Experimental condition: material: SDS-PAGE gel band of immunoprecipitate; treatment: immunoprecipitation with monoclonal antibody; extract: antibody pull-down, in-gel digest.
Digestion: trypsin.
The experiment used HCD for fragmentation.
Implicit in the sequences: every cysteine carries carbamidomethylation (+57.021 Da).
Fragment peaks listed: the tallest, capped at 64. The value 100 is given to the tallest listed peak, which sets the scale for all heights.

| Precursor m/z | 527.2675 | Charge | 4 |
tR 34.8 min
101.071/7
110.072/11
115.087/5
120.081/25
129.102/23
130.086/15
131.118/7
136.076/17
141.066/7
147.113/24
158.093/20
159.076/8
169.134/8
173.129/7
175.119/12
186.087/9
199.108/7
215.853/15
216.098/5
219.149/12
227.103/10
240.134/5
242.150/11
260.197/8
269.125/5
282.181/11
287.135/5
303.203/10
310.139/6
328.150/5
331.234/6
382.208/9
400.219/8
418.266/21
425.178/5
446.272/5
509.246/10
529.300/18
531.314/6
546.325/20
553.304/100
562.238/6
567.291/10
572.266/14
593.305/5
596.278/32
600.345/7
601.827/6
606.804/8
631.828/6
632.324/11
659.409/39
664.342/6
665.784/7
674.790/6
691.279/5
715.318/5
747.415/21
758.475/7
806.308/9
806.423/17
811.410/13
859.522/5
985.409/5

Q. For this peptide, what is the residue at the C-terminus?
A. Residue: lysine (K).

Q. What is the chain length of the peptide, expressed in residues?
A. 19 residues.

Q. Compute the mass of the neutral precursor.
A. 2105.041 Da; that is (m/z − 1.00728) times 4.

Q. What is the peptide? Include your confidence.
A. ASHEHEDKSPETVLQSAIK
Probability correct: 0.99
Lower-ranked matches: none

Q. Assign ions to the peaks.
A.
  659.409 y6
  147.113 y1
  129.102 y1-H2O
  418.266 y4
  546.325 y5
  529.300 y5-NH3
  130.086 y1-NH3
  110.072 imm(H)
  806.308 b7
  400.219 int(LQSA)
  159.076 b2
  260.197 y2
  665.784 b12-H2O²⁺
  141.066 b2-H2O
  101.071 imm(Q)
  758.475 y7
  562.238 b5
  674.790 b12²⁺
  310.139 int(PET-H2O)
  331.234 y3
  425.178 b4
  328.150 int(PET)
  859.522 y8
  287.135 int(QSA)
  691.279 b6
  715.318 b13-H2O²⁺
  269.125 int(QSA-H2O)

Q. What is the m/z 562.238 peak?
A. At m/z 562.238: b5, corresponding to the first 5 residues (ASHEH), charge 1+.